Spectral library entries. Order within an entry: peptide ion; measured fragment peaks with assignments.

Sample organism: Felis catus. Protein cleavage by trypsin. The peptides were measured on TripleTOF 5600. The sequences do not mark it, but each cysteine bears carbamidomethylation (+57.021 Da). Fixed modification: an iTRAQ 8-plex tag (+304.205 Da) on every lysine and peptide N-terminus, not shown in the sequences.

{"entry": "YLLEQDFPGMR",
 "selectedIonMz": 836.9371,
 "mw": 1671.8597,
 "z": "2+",
 "peak_list": [[136.0748, 4, "Y immonium"], [141.0931, 4], [141.1052, 5], [143.1023, 8], [145.1048, 8], [147.1102, 8], [155.0831, 4, "internal PG"], [175.1178, 11, "y1"], [201.1817, 17], [203.1851, 5], [219.1932, 10], [304.2281, 5], [305.2110, 7, "cleaved tag"], [362.2308, 8], [363.1720, 5], [418.2982, 5], [440.2620, 4], [440.2813, 11, "a1"], [443.2082, 20, "y4-NH3"], [460.2346, 21, "y4"], [468.2588, 19], [468.2777, 21, "b1"], [468.2911, 13], [581.3326, 5], [581.3630, 13, "b2"], [581.3864, 4], [590.2714, 5, "y5-NH3"], [590.2900, 5], [607.3017, 100, "y5"], [694.4327, 7, "b3"], [694.4608, 5], [722.3263, 6, "y6"], [762.4317, 5], [823.4800, 8, "b4"], [850.3643, 4], [850.3870, 10, "y7"], [850.4080, 6], [850.4294, 4], [979.4055, 7], [979.4449, 14, "y8"], [982.5192, 5], [1066.5549, 8], [1066.5842, 12, "b6"], [1066.6073, 7], [1080.6095, 4], [1092.4921, 8], [1092.5222, 12, "y9"], [1092.5659, 11], [1205.5873, 27, "y10"], [1205.6113, 21], [1205.6423, 10], [1212.6011, 7], [1212.6343, 9], [1368.5861, 5], [1368.6462, 45], [1368.6862, 55], [1368.7253, 24], [1368.7433, 13], [1368.7906, 5], [1454.6396, 4], [1454.6700, 7], [1454.7159, 9], [1454.7573, 6], [1654.9105, 4]]}
Conf.: very high, 99%

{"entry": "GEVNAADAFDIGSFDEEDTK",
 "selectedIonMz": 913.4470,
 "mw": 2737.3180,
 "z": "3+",
 "peak_list": [[141.0984, 20], [143.1067, 13], [145.0989, 14], [147.1072, 24], [187.0679, 17], [201.1216, 18], [201.1729, 35], [201.1847, 36], [203.1816, 25], [207.1117, 15], [219.1902, 53], [221.1961, 18], [245.0748, 17, "internal DE"], [258.1046, 17], [263.1030, 41, "internal FD"], [305.2106, 26, "cleaved tag"], [334.1399, 19, "internal DAF"], [362.2270, 23, "b1"], [362.2471, 17], [372.1524, 14, "internal NAAD"], [451.3125, 67, "y1"], [463.2763, 14, "a2"], [491.2708, 100, "b2"], [552.3496, 24], [552.3657, 68, "y2"], [562.3522, 13, "a3"], [590.3437, 67, "b3"], [667.3867, 21, "y3"], [667.4059, 17], [676.4119, 19], [704.3743, 89, "b4"], [704.4037, 61], [747.4073, 18], [775.4042, 45], [775.4236, 53, "b5"], [775.4292, 82], [775.4622, 18], [796.4142, 18], [796.4399, 14, "y4"], [796.4775, 13], [818.4636, 18, "a6"], [829.4462, 17, "b6-NH3"], [846.4425, 29], [846.4666, 30, "b6"], [846.4916, 21], [907.4501, 18, "precursor-H2O+++"], [925.4773, 33, "y5"], [943.4596, 14], [961.4763, 83, "b7"], [961.5124, 52], [962.4680, 17], [1032.5138, 55, "b8"], [1032.5487, 50], [1040.4835, 18], [1040.5095, 30, "y6"], [1179.5828, 20, "b9"], [1187.5682, 20, "y7"], [1294.5850, 40], [1294.6246, 95, "b10"], [1294.6543, 29], [1294.6821, 23], [1331.6252, 34, "y9"], [1331.6654, 19], [1341.7307, 14]]}
Conf.: very high, 99%

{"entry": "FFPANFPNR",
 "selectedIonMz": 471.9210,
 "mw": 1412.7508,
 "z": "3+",
 "peak_list": [[127.0880, 15], [130.0634, 17], [132.0815, 15], [136.0734, 29], [139.0871, 20], [141.1015, 24], [143.1067, 31], [145.0993, 24], [145.1072, 33], [147.1082, 22], [149.1145, 17], [153.1082, 29], [155.0776, 17], [158.0940, 27, "y1-NH3"], [159.0911, 33], [160.0843, 22], [163.1066, 15], [169.0958, 19], [175.1179, 64, "y1"], [201.1791, 43], [203.1835, 19], [205.1886, 22], [212.1058, 20], [219.1907, 15], [221.1921, 19], [229.1254, 31], [234.1237, 27], [255.1029, 26], [272.1333, 38, "y2-NH3"], [283.1429, 15, "internal PAN"], [304.2124, 15], [304.2283, 23], [305.2147, 60, "cleaved tag"], [317.1941, 17], [352.1659, 34], [363.2059, 17], [369.1905, 45, "y3-NH3"], [386.2016, 20], [386.2185, 53, "y3"], [404.2756, 21], [418.2881, 43], [418.3121, 14], [424.2779, 47, "a1"], [434.2499, 27], [451.3138, 45], [452.2681, 100], [452.2870, 85, "b1"], [491.2766, 36], [510.2677, 31], [533.2849, 29, "y4"], [571.3539, 48, "a2"], [590.3404, 19], [599.3454, 45, "b2"], [602.4238, 22], [630.3099, 22, "y5-NH3"], [639.3228, 23], [647.3118, 24], [647.3318, 24, "y5"], [701.3434, 26, "y6-NH3"], [718.3340, 19], [718.3549, 27, "y6"], [718.3725, 20], [815.3857, 17], [815.4319, 38, "y7"]]}
Conf.: very high, 99%

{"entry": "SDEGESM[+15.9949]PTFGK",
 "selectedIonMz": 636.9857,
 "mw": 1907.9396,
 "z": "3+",
 "peak_list": [[158.0840, 45], [160.0890, 57], [161.1049, 36], [162.0936, 48], [163.0991, 64], [313.1916, 34], [347.2057, 21], [419.2168, 21], [423.1595, 21], [451.3268, 29, "y1"], [489.2360, 28], [507.2654, 41, "b2"], [508.3354, 100, "y2"], [533.3201, 21], [550.3888, 21], [654.3881, 22], [655.4191, 34, "y3"], [693.3188, 21, "y10-NH3++"], [694.3658, 21], [756.4420, 22, "y4"], [794.3850, 31], [822.3984, 48], [823.3802, 27], [836.4576, 22], [853.5189, 29, "y5"], [854.5267, 50], [891.3902, 41, "b6-H2O"], [892.4172, 48], [909.3686, 21], [909.4366, 22], [910.4147, 29], [992.4899, 28], [1038.4414, 21, "b7-H2O"], [1056.4406, 21, "b7"], [1112.6034, 14]]}
Conf.: very high, 99%

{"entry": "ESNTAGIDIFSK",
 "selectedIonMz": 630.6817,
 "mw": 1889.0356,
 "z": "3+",
 "peak_list": [[136.0764, 13], [139.0887, 19], [141.0931, 14], [143.1075, 24], [143.1210, 14], [145.1046, 17], [147.1105, 15], [149.1180, 16], [159.1062, 12], [161.1100, 11], [201.1241, 17], [201.1844, 62], [203.1833, 31], [205.1906, 23], [219.1937, 56], [221.1963, 21], [223.2023, 23], [229.1219, 13], [286.1399, 14, "internal GID"], [305.1954, 14], [305.2127, 28, "cleaved tag"], [406.2593, 13, "a1"], [418.2944, 96], [433.2623, 11], [434.2582, 71, "b1"], [451.3109, 93, "y1"], [503.2727, 18, "b2-H2O"], [517.3551, 13], [521.2773, 20, "b2"], [521.3387, 16], [538.3340, 43], [538.3572, 51, "y2"], [548.3436, 13], [549.3317, 100], [565.3466, 24], [565.3690, 11], [635.3156, 14], [635.3439, 16, "b3"], [662.4143, 24], [676.3850, 16, "y10-H2O++"], [685.4030, 28], [685.4302, 17, "y3"], [694.4075, 12], [708.3882, 15, "a4"], [718.3411, 18], [718.3616, 27, "b4-H2O"], [736.3723, 26, "b4"], [736.4124, 14], [749.3829, 22], [761.4037, 13], [763.3839, 11], [789.4149, 14, "b5-H2O"], [791.4365, 21], [791.4692, 31], [807.3922, 17], [807.4194, 17, "b5"], [852.4599, 14], [864.4140, 40], [864.4494, 50, "b6"], [913.5338, 15, "y5"], [922.4898, 12], [1092.5062, 18], [1092.5490, 59, "b8"], [1093.5704, 18]]}
Conf.: very high, 99%